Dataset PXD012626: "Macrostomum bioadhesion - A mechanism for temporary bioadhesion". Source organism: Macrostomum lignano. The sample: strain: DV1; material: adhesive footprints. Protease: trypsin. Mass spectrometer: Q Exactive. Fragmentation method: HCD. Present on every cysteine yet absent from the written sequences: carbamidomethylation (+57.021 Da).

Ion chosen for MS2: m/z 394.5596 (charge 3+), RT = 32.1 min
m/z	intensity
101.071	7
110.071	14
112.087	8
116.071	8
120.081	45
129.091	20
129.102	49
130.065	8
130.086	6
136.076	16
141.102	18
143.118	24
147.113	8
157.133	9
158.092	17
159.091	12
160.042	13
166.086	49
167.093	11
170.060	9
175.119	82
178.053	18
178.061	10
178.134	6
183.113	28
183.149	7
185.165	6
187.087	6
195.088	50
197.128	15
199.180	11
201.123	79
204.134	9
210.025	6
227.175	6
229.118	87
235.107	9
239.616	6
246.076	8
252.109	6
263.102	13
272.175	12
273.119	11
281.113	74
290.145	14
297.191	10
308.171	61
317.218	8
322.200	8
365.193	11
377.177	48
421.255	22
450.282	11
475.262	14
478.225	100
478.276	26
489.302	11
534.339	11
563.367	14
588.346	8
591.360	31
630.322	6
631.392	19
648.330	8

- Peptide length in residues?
  The peptide has 11 residues.

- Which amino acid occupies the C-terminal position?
  The residue is arginine (R).

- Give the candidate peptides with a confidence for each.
  GHLLLGITSDR
Match probability: 0.99

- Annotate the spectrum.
  175.119 y(1) | 290.145 y(2) | 377.177 y(3) | 478.225 y(4) | 239.616 y(4)++ | 648.330 y(6) | 195.088 b(2) | 308.171 b(3) | 421.255 b(4) | 534.339 b(5) | 591.360 b(6) | 158.092 y(1)-NH3 | 273.119 y(2)-NH3 | 630.322 y(6)-H2O | 167.093 a(2) | 563.367 a(6) | 110.071 H immonium | 112.087 R-NH3 immonium

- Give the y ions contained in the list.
  y1, y2, y3, y4 and y6.